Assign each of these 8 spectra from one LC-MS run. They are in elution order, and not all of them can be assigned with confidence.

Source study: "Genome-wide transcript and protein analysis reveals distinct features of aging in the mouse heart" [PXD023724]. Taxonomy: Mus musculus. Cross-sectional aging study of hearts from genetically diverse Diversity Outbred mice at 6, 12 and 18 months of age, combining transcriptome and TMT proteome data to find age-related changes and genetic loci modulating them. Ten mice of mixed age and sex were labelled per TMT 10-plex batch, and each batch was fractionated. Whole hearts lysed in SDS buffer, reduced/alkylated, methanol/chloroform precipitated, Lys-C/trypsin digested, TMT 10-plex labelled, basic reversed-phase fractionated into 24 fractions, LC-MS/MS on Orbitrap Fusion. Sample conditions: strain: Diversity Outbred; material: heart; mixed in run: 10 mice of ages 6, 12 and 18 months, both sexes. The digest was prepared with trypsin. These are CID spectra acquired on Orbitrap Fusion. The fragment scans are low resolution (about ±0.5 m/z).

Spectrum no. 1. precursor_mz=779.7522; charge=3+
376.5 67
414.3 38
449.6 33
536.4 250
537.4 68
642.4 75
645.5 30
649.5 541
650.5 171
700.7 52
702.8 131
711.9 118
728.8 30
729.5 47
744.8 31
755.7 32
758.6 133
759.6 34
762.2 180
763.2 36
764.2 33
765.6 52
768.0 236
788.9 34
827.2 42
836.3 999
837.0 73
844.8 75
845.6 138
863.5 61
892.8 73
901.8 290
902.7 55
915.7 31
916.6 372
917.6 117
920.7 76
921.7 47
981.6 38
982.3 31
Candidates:
1) [+229.1629]-N[+0.9840]TAGAISAPSESTGTIIC[+57.0215]K[+229.1629] 0.90
Elemental formula: C93[13C]8H171N23[15N]2O35S
Calculated monoisotopic mass: 2336.2299 Da
Intensity explained: 68%
Cleavages seen: 8 of 18
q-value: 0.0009
Identified fragments: y1+ (376.5), y2+ (536.4), y2+ isotope (537.4), b5+ (645.5), y3+ (649.5), y3+ isotope (650.5), b6+ (758.6), b6+ isotope (759.6), b16-H2O++ (836.3), b7+ (845.6), b17++ (901.8), b8+ (916.6), b8+ isotope (917.6), y6+ (920.7), y6+ isotope (921.7), b18++ (981.6)

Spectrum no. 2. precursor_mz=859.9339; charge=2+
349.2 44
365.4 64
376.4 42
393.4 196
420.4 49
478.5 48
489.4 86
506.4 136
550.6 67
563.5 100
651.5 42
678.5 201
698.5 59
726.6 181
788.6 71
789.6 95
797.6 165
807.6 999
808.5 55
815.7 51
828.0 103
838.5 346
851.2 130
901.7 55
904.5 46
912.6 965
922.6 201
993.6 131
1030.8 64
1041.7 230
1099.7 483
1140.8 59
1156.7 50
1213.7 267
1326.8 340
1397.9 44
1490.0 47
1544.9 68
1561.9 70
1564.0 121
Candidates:
1) [+229.1629]-YLGYAN[+0.9840]EVGEAFR 0.99
Elemental formula: C76[13C]4H116N17[15N]O24
Calculated monoisotopic mass: 1717.8514 Da
Intensity explained: 74%
Cleavages seen: 9 of 12
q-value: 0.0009
Identified fragments: a1+ (365.4), y3-NH3+ (376.4), y3+ or b1+ (393.4), a2+ (478.5), b2+ (506.4), b3+ (563.5), y6+ (678.5), a4+ (698.5), b4+ (726.6), y7-H2O+ (789.6), b5+ (797.6), y7+ (807.6), y7+ isotope (808.5), prec-H2O++ (851.2), y8-H2O+ (904.5), b6+ (912.6), y8+ (922.6), y9+ (993.6), b7+ (1041.7), b8+ (1140.8), y10+ (1156.7), y11+ (1213.7), y12+ or b10+ (1326.8), b11+ (1397.9), b12+ (1544.9)

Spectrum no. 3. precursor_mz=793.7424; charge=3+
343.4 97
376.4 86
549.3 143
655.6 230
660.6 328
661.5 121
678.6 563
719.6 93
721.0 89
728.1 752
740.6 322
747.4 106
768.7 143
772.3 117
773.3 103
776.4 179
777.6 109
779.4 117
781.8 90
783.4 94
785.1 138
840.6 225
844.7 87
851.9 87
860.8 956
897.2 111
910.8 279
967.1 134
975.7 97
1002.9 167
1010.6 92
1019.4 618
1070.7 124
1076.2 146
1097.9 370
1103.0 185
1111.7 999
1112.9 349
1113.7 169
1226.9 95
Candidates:
1) [+229.1629]-LSTEPSPEFSNYSEIAK[+229.1629] and a sodium ion in place of a proton (+21.982 Da), position not fixed by the fragments 0.40
2) something unlisted 0.60
Identified fragments: b1+ (343.4), y1+ (376.4), y9++ (655.6), b4+ (660.6), b4+ isotope (661.5), y11++ (768.7), y13++ (860.8), b14++ (910.8), y15++ (975.7), b16++ (1002.9), y16++ (1019.4), b8+ (1070.7)

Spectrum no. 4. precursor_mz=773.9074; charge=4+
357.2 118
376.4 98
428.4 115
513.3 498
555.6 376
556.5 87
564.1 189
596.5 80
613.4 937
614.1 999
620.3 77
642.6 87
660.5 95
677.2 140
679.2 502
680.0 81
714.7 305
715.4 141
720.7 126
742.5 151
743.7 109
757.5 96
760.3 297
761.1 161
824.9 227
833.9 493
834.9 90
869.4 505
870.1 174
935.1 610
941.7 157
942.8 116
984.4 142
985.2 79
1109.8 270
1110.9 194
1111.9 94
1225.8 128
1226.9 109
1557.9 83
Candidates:
1) [+229.1629]-ALNNQPMQVMAEPSNEPAPALFHK[+229.1629] 0.99
Elemental formula: C131[13C]8H220N34[15N]2O39S2
Calculated monoisotopic mass: 3091.5989 Da
Intensity explained: 64%
Cleavages seen: 12 of 23
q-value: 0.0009
Peptide ends: one end was not made by the enzyme
Identified fragments: y1+ (376.4), y2+ (513.3), y8++ (555.6), b8++ (564.1), b9++ (613.4), y9++ (620.3), b4+ or y3-H2O+ (642.6), y3+ (660.5), y10++ (677.2), b10++ (679.2), b11++ (714.7), y11++ (720.7), a5+ (742.5), y12-H2O++ (760.3), y13++ (833.9), y14++ (869.4), y6+ (941.7), y6+ isotope (942.8), y16++ (984.4), y8+ (1109.8), y8+ isotope (1110.9), b9+ (1225.8), b9+ isotope (1226.9)

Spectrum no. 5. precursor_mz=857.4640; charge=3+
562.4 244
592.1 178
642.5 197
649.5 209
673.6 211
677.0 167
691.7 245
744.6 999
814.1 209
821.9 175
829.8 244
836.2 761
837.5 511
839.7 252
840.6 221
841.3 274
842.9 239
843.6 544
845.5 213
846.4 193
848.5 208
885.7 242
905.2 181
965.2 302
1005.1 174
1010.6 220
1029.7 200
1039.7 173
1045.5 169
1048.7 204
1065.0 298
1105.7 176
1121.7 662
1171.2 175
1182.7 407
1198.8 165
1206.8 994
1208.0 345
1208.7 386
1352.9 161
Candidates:
1) [+229.1629]-VLAENEYGIGLPAETAESVK[+229.1629] with a sodium ion in place of a proton (+21.982 Da); the site is not settled 0.90
Identified fragments: y3+ (562.4), y9++ (592.1), b4+ (642.5), y11++ (677.0), y14++ or b14++ (843.6), y6+ or b6+ (885.7), y16++ (965.2), b17++ (1005.1), y17++ (1029.7), b18-H2O++ (1039.7), b7+ or b18++ (1048.7), y18++ (1065.0), b8+ (1105.7), y19++ (1121.7), y9+ (1182.7), y11+ (1352.9)

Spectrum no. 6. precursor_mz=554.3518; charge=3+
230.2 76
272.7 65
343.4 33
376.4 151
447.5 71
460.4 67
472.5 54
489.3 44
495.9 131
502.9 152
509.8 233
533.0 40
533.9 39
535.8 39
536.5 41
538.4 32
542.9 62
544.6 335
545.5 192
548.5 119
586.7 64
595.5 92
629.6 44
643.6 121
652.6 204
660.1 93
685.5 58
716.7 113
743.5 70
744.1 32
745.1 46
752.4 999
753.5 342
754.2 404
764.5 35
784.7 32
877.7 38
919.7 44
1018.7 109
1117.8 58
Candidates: unknown

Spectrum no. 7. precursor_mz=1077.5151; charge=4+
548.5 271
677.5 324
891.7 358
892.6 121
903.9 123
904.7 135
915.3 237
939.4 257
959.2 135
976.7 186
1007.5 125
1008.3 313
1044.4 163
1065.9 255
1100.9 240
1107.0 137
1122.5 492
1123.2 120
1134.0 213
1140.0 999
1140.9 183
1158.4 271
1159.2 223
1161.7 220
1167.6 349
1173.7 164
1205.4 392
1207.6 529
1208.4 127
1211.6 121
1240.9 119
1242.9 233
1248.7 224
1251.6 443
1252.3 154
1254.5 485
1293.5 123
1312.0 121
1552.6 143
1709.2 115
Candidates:
1) [+229.1629]-QAIDDDC[+57.0215]NQTGQM[+15.9949]TAGLLDWPQGTFASQVTLEGDK[+229.1629] + a sodium ion in place of a proton (+21.982 Da) (site open) 0.35
2) something unlisted 0.65
Identified fragments: y3+ (548.5), y4+ (677.5), y6+ (891.7), y6+ isotope (892.6), b16++ (976.7), y17++ (1065.9), y18++ (1122.5), b19++ (1158.4), b8+ (1161.7), y21++ (1242.9), y22++ (1293.5), b29++ (1709.2)

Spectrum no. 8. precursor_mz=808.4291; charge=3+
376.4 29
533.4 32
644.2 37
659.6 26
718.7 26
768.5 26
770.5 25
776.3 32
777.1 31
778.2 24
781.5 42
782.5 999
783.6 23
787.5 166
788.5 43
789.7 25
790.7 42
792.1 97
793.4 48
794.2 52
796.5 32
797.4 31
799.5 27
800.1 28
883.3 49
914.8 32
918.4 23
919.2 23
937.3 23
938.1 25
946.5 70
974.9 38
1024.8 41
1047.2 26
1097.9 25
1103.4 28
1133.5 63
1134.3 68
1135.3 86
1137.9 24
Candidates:
1) [+229.1629]-TSDQAYIEFESIEAIVK[+229.1629] with a sodium ion in place of a proton (+21.982 Da); the site is not settled 0.40
2) [+229.1629]-MHIDRNTGIIEMFMEK[+229.1629] 0.05
3) something unlisted 0.55
The evidence is split between these peptides.
Identified fragments (first sequence): y1+ (376.4), b3+ (533.4), y4+ (659.6), b15++ (974.9), y16++ (1047.2)